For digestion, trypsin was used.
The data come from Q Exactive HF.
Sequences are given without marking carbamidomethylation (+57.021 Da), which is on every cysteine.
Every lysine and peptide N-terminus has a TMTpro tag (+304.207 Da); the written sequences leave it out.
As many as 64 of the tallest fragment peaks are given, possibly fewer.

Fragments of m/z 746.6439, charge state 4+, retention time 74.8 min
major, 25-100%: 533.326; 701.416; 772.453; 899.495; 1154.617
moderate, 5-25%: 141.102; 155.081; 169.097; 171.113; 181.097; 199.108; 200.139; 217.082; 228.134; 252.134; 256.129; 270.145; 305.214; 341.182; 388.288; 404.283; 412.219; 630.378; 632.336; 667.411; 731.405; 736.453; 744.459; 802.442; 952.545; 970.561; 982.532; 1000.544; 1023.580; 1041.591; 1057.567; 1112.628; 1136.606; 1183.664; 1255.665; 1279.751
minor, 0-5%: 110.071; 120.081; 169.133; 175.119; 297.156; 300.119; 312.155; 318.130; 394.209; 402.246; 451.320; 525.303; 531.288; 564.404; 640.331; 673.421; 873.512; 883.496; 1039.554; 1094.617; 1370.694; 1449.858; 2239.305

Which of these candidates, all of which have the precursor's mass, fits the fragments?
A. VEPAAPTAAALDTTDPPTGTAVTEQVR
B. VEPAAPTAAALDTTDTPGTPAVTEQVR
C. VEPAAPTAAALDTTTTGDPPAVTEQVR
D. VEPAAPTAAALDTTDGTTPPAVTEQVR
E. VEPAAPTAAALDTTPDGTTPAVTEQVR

B
b and y ions matched: 17 for A, 21 for B, 17 for C, 18 for D and 18 for E.

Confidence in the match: firm, 99%
Peaks accounted for:
141.102 internal PA-CO
155.081 internal PG
169.097 internal PA
171.113 internal AV
175.119 y(1)
181.097 internal PT-H2O
199.108 internal PT
200.139 internal QV-CO
217.082 internal DT
228.134 internal QV
252.134 internal APT-H2O
256.129 internal TPG
270.145 internal APT
300.119 internal DTT-H2O
305.214 intact tag
318.130 internal DTT
341.182 internal AAPT
402.246 y(3)
404.283 b(1)
412.219 internal PTAAA
525.303 internal PTAAAL
531.288 y(4)
533.326 b(2)
630.378 b(3)
632.336 y(5)
673.421 a(4)
701.416 b(4)
731.405 y(6)
744.459 a(5)
772.453 b(5)
802.442 y(7)
899.495 y(8)
952.545 b(7)-H2O
970.561 b(7)
982.532 y(9)-H2O
1000.544 y(9)
1023.580 b(8)-H2O
1039.554 y(10)-H2O
1041.591 b(8)
1057.567 y(10)
1094.617 b(9)-H2O
1112.628 b(9)
1136.606 y(11)-H2O
1154.617 y(11)
1183.664 b(10)
1255.665 y(12)
1370.694 y(13)